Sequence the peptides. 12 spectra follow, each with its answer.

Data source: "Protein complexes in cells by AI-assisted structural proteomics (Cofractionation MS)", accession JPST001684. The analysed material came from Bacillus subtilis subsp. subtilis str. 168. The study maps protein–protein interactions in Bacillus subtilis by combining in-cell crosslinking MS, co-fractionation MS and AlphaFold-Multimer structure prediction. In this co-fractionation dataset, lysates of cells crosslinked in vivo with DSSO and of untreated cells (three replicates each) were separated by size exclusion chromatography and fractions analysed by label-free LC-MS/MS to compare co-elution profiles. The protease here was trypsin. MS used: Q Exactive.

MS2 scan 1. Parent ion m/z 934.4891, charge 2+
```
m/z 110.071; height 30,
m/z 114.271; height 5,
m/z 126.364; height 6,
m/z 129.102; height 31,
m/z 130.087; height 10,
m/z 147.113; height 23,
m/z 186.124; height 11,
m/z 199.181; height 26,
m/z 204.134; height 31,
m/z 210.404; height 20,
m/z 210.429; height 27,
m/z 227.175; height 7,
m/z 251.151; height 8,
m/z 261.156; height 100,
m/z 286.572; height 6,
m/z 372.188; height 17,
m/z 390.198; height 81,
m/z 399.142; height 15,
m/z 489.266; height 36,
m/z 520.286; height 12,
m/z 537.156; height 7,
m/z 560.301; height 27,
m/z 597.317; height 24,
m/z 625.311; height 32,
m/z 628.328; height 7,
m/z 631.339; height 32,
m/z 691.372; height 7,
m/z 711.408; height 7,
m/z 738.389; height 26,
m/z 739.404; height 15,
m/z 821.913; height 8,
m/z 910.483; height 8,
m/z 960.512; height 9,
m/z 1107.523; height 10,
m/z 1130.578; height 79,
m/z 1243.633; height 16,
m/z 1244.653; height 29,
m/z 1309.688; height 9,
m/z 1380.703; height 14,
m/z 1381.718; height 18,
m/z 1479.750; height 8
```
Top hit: LISC[+71.0371]HLGNGASIAAVEGGK - very likely
Precursor neutral mass: 1866.964 Da
Peaks accounted for:
- Imm-H, 110.071
- y1-H2O+, 129.102
- y1-NH3+, 130.087
- y1+, 147.113
- y2-H2O+, 186.124
- a2+, 199.181
- y2+, 204.134
- b2+, 227.175
- HL internal, 251.151
- y3+, 261.156
- y4-H2O+, 372.188
- y4+, 390.198
- SC[+71.0371]H internal, 399.142
- y5+, 489.266
- y6+, 560.301
- a5+, 597.317
- b5+, 625.311
- y7+, 631.339
- b6+, 738.389
- b11-NH3+, 1107.523
- y13+, 1130.578

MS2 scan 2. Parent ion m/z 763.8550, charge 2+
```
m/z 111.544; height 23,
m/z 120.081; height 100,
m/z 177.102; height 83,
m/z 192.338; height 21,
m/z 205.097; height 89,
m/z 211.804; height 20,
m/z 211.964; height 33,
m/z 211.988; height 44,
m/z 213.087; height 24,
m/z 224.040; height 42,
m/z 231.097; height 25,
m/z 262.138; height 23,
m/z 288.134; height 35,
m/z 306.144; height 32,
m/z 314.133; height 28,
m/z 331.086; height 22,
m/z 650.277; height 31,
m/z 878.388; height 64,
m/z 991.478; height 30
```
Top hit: GFTETLLDGAMEDK - very likely
Precursor neutral mass: 1525.695 Da
Peaks accounted for:
- Imm-F, 120.081
- a2+, 177.102
- b2+, 205.097
- TE-H2O internal, 213.087
- TE internal, 231.097
- y2+, 262.138
- b3-H2O+, 288.134
- b3+, 306.144
- y6+, 650.277
- y8+, 878.388
- y9+, 991.478

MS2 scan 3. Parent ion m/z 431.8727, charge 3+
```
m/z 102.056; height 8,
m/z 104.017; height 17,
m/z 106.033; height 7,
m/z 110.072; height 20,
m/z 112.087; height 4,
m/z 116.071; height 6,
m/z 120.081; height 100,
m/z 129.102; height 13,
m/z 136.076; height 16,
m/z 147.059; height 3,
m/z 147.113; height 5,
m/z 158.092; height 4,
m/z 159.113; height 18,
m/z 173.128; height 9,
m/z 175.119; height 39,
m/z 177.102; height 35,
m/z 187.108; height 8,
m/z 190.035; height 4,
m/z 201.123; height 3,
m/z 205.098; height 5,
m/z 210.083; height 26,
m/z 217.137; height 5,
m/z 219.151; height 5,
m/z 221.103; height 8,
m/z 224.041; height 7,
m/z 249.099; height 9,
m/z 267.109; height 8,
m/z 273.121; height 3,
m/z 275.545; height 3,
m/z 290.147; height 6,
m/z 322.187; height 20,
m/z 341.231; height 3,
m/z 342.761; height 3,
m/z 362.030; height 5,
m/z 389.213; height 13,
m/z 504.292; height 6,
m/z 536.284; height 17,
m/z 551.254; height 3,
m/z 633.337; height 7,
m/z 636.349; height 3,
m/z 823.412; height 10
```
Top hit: GFEHC[+71.0371]IFVDR - very likely
Precursor neutral mass: 1292.596 Da
Peaks accounted for:
- Imm-E, 102.056
- Imm-H, 110.072
- Imm-R-NH3, 112.087
- Imm-F, 120.081
- y1-NH3+, 158.092
- y1+, 175.119
- a2+, 177.102
- b2+, 205.098
- EH-H2O internal, 249.099
- EH internal, 267.109
- y2-NH3+, 273.121
- y2+, 290.147
- y3+, 389.213
- y4+, 536.284
- y6+, 823.412

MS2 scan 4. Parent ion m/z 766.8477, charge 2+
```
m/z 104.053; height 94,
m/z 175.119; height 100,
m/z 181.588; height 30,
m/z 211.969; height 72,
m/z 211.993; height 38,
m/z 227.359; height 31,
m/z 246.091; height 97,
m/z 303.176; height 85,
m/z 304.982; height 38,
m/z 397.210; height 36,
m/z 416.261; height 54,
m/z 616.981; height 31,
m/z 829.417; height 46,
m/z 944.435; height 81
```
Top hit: MNTNQDNGNQLQR - very likely
Precursor neutral mass: 1531.681 Da
Peaks accounted for:
- Imm-M, 104.053
- y1+, 175.119
- b2+, 246.091
- y2+, 303.176
- y3+, 416.261
- y7+, 829.417

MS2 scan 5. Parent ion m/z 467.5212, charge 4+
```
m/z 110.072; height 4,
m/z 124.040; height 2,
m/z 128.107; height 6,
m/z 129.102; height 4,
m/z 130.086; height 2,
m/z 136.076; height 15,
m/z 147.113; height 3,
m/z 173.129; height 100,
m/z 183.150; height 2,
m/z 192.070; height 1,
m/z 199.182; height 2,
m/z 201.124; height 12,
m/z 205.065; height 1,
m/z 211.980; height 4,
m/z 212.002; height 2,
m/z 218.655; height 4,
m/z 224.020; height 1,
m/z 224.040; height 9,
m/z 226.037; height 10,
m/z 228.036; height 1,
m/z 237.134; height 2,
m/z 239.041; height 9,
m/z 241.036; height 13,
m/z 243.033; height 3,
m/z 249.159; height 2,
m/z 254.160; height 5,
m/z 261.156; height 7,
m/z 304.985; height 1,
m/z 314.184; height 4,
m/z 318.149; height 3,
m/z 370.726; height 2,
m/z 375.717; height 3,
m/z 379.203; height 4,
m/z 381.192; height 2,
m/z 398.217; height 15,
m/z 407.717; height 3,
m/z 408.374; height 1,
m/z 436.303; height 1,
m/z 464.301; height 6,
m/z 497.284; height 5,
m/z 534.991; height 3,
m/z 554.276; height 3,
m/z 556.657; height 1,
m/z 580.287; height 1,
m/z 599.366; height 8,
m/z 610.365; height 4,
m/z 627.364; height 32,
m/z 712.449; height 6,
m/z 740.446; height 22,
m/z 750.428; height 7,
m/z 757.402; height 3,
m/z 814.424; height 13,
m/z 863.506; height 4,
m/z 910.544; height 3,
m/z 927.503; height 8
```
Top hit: SLPRPIYILGM[Oxidation]IVHNK - near certain
Precursor neutral mass: 1866.056 Da
Peaks accounted for:
- Imm-H, 110.072
- y1-H2O+, 129.102
- y1-NH3+, 130.086
- Imm-Y, 136.076
- y1+, 147.113
- a2+, 173.129
- b2+, 201.124
- GM[Oxidation] internal, 205.065
- VH internal, 237.134
- PR internal, 254.160
- y2+, 261.156
- LGM[Oxidation] internal, 318.149
- y7-CH4SO++, 375.717
- y6++, 379.203
- y3-NH3+, 381.192
- y3+, 398.217
- y7++, 407.717
- LPRP internal, 464.301
- y4+, 497.284
- y5+, 610.365
- PRPIY internal, 627.364
- PRPIYI internal, 740.446
- y7-CH4SO+, 750.428
- y6+, 757.402
- y7+, 814.424
- y8-CH4SO+, 863.506
- y8+, 927.503

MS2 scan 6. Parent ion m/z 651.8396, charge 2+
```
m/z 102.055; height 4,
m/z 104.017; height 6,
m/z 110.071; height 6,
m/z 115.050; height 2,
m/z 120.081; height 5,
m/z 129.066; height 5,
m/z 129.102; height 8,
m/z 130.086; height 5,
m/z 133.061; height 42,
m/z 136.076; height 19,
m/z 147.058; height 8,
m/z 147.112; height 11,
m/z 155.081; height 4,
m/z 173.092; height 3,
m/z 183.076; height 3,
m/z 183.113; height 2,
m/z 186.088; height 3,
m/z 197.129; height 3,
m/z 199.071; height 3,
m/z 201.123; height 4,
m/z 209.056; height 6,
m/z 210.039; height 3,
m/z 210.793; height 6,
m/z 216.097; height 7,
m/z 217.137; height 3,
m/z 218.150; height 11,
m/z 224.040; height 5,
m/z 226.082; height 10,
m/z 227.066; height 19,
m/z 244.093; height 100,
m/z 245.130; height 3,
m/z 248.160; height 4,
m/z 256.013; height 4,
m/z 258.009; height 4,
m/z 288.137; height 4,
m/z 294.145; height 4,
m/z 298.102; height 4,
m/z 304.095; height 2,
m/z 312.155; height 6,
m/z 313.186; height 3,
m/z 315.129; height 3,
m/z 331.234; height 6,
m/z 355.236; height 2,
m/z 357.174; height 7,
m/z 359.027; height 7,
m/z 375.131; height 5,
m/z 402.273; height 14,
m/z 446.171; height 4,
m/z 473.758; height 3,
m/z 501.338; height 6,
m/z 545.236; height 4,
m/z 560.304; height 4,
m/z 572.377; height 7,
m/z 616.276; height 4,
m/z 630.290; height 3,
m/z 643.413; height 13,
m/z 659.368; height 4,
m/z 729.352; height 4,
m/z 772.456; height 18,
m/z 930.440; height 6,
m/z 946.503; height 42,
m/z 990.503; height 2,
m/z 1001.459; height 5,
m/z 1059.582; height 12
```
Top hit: DQIC[+71.0371]EAAVALAK - very likely
Precursor neutral mass: 1301.665 Da
Peaks accounted for:
- Imm-E, 102.055
- y1-H2O+, 129.102
- y1-NH3+, 130.086
- y1+, 147.112
- y2-NH3+, 201.123
- a2+, 216.097
- y2+, 218.150
- b2-H2O+, 226.082
- b2-NH3+, 227.066
- b2+, 244.093
- IC[+71.0371] internal, 288.137
- C[+71.0371]E internal, 304.095
- AAVA internal, 313.186
- y3+, 331.234
- AVAL internal, 355.236
- b3+, 357.174
- C[+71.0371]EA internal, 375.131
- y4+, 402.273
- C[+71.0371]EAA internal, 446.171
- y9++, 473.758
- y5+, 501.338
- QIC[+71.0371]E internal, 545.236
- y6+, 572.377
- y7+, 643.413
- y8+, 772.456
- y9+, 946.503
- y10+, 1059.582

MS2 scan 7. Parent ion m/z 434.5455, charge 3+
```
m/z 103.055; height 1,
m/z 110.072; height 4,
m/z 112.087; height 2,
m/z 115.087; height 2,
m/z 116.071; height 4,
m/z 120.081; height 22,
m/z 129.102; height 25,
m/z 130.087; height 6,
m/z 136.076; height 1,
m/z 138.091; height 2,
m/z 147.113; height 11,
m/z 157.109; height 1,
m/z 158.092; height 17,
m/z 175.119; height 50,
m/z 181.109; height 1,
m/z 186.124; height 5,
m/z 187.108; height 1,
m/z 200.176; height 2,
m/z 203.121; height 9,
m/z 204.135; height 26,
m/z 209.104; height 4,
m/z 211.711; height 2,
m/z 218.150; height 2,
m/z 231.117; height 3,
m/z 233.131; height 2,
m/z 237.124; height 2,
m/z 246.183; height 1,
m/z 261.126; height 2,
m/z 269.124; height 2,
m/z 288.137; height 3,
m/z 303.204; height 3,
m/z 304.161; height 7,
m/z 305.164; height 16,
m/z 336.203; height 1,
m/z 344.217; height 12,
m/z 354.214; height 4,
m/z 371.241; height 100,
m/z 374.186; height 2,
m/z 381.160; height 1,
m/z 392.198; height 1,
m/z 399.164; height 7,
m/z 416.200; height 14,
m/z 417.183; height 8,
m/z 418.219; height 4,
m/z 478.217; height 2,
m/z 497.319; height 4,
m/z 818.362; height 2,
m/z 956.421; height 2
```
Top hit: FKAHDENNQAK - very likely
Precursor neutral mass: 1300.615 Da
Peaks accounted for:
- Imm-H, 110.072
- Imm-F, 120.081
- y1-H2O+, 129.102
- y1-NH3+, 130.087
- y1+, 147.113
- y2+, 218.150
- y8++, 478.217
- y7+, 818.362
- b8+, 956.421

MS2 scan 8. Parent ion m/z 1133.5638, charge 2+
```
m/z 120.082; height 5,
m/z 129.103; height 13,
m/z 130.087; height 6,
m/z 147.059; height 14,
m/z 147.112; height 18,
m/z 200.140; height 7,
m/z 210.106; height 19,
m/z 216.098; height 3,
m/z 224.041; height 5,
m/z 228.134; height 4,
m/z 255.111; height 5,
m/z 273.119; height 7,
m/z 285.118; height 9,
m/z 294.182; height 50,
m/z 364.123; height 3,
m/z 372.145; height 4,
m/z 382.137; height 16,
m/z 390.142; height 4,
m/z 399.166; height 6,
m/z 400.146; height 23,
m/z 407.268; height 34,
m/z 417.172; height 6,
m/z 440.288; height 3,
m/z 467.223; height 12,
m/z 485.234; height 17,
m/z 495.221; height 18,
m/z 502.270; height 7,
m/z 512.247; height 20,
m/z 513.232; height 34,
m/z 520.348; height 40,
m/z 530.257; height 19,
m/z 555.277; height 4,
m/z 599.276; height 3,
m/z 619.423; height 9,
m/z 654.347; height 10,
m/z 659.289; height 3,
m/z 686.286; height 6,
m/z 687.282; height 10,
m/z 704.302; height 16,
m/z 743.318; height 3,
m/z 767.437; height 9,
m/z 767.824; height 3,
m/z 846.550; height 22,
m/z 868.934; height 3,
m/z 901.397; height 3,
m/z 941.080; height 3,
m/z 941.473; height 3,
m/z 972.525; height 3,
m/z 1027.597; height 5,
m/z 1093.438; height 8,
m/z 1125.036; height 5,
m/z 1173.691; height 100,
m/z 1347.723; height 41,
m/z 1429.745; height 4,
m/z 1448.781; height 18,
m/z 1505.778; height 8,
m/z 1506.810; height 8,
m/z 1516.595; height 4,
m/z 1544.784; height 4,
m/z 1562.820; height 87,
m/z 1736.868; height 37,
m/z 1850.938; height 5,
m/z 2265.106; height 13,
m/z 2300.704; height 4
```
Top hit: GSGTNLC[+71.0371]GGTC[+71.0371]PTEGGLVLLFK - very likely
Precursor neutral mass: 2265.113 Da
Peaks accounted for:
- Imm-F, 120.082
- y1-H2O+, 129.103
- y1-NH3+, 130.087
- y1+, 147.112
- NL-CO internal, 200.140
- TN internal, 216.098
- NL internal, 228.134
- GTN-H2O internal, 255.111
- GTN internal, 273.119
- b4-H2O+, 285.118
- y2+, 294.182
- C[+71.0371]GGT internal, 390.142
- b5-H2O+, 399.166
- b5-NH3+, 400.146
- y3+, 407.268
- b5+, 417.172
- b6-H2O+, 512.247
- b6-NH3+, 513.232
- y4+, 520.348
- b6+, 530.257
- PTEGGL internal, 555.277
- y5+, 619.423
- b7-H2O+, 686.286
- b7-NH3+, 687.282
- b7+, 704.302
- b8-H2O+, 743.318
- y8+, 846.550
- y16++, 868.934
- b11+, 1093.438
- p-NH3++, 1125.036
- y11+, 1173.691
- y12+, 1347.723
- y13+, 1448.781
- b16-H2O+, 1516.595
- y15+, 1562.820
- y16+, 1736.868

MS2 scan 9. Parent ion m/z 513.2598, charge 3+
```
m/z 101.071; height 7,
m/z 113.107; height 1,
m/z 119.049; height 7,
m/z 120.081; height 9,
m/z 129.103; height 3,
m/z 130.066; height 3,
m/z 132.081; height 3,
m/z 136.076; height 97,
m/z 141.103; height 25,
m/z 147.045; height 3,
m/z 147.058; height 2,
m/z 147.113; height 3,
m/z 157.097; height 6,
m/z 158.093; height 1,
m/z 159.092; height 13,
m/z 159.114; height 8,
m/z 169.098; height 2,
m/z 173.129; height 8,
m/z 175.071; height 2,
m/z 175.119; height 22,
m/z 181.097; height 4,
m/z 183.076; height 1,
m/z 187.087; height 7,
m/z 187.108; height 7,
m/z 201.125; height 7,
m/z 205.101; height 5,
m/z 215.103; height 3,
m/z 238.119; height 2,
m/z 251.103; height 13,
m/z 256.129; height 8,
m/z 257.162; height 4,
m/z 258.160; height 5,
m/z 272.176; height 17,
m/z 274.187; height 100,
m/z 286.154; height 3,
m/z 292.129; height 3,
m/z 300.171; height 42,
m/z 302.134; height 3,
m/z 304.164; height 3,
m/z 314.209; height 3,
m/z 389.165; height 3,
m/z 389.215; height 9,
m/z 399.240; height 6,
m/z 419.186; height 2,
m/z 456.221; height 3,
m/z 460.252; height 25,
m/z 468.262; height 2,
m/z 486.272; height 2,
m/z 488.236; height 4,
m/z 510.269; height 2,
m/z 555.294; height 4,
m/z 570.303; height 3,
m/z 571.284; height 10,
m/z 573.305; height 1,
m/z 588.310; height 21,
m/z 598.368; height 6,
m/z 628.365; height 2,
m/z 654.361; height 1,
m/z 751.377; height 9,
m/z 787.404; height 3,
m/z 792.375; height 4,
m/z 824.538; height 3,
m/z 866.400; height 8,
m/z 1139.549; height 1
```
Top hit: LWVSSVDYQADVR - near certain
Precursor neutral mass: 1536.758 Da
Peaks accounted for:
- Imm-Q, 101.071
- Imm-Y, 136.076
- y1-NH3+, 158.093
- Imm-W, 159.092
- VS-CO internal, 159.114
- VS-H2O internal, 169.098
- SS internal, 175.071
- y1+, 175.119
- VS internal, 187.108
- VD internal, 215.103
- y2-NH3+, 257.162
- WV-CO internal, 258.160
- a2+, 272.176
- y2+, 274.187
- WV internal, 286.154
- YQ internal, 292.129
- b2+, 300.171
- SVD internal, 302.134
- SSVD internal, 389.165
- y3+, 389.215
- b3+, 399.240
- y4+, 460.252
- b4-H2O+, 468.262
- b4+, 486.272
- b5-H2O+, 555.294
- y5-H2O+, 570.303
- y5-NH3+, 571.284
- b5+, 573.305
- y5+, 588.310
- b6-H2O+, 654.361
- y6+, 751.377
- b7+, 787.404
- y7+, 866.400

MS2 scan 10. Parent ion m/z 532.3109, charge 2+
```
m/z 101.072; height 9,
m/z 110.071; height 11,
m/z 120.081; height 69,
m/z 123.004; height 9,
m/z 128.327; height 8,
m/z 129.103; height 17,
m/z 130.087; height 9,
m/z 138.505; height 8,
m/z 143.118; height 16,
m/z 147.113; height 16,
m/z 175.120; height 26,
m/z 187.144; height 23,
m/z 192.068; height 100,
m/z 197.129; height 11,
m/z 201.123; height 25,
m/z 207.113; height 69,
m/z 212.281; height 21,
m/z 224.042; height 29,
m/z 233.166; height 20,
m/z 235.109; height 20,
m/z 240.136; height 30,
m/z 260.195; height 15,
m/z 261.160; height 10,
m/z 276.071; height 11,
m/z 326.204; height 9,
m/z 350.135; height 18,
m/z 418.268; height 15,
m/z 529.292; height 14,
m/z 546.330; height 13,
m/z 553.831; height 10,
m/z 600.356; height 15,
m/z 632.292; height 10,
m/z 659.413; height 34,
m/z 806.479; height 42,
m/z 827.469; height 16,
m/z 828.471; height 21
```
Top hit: GSLFLQGTLK - near certain
Precursor neutral mass: 1062.607 Da
Peaks accounted for:
- Imm-Q, 101.072
- Imm-F, 120.081
- y1-H2O+, 129.103
- y1-NH3+, 130.087
- y1+, 147.113
- b3-H2O+, 240.136
- y2+, 260.195
- y4+, 418.268
- y5-NH3+, 529.292
- y5+, 546.330
- y6+, 659.413
- y7+, 806.479

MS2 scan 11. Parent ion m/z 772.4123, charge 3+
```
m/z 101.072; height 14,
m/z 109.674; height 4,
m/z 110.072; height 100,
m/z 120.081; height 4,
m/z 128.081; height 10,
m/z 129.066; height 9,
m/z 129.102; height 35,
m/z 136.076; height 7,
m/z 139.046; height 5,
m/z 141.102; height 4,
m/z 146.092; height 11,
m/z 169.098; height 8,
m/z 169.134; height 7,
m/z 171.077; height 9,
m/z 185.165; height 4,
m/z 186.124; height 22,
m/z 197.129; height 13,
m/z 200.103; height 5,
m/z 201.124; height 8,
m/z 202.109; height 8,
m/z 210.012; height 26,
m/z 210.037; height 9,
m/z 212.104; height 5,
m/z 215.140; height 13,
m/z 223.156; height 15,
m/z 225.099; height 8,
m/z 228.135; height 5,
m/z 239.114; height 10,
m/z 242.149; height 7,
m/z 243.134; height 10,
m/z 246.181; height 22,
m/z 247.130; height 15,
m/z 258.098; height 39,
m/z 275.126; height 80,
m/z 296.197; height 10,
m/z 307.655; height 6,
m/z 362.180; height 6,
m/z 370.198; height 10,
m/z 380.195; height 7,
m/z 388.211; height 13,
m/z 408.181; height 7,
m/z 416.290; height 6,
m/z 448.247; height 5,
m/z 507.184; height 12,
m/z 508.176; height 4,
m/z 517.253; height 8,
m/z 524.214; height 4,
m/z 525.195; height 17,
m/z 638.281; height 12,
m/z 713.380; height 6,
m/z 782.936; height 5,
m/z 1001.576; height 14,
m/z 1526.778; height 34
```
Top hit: HHIEPVVTISHYEM[Oxidation]PLGLVK - very likely
Precursor neutral mass: 2314.215 Da
Peaks accounted for:
- Imm-H, 110.072
- y1-H2O+, 129.102
- Imm-Y, 136.076
- y2+, 246.181
- a2+, 247.130
- b2+, 275.126
- PVV internal, 296.197
- b5++, 307.655
- HIE-H2O internal, 362.180
- b3-H2O+, 370.198
- HIE internal, 380.195
- b3+, 388.211
- y4+, 416.290
- b8-H2O++, 448.247
- b4+, 517.253
- b6+, 713.380
- y9-CH4SO+, 1001.576

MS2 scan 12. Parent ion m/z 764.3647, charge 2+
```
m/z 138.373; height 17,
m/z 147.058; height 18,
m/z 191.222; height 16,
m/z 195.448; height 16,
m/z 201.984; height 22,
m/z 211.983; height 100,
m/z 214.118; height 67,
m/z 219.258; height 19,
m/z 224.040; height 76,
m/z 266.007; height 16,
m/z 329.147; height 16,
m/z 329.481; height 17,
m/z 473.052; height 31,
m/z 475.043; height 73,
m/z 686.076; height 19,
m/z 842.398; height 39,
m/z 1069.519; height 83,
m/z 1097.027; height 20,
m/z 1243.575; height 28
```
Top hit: GGVAC[+71.0371]GGLTYSSTAGR - very likely
Precursor neutral mass: 1526.715 Da
Peaks accounted for:
- b3+, 214.118
- y8+, 842.398
- y11+, 1069.519
- y12+, 1243.575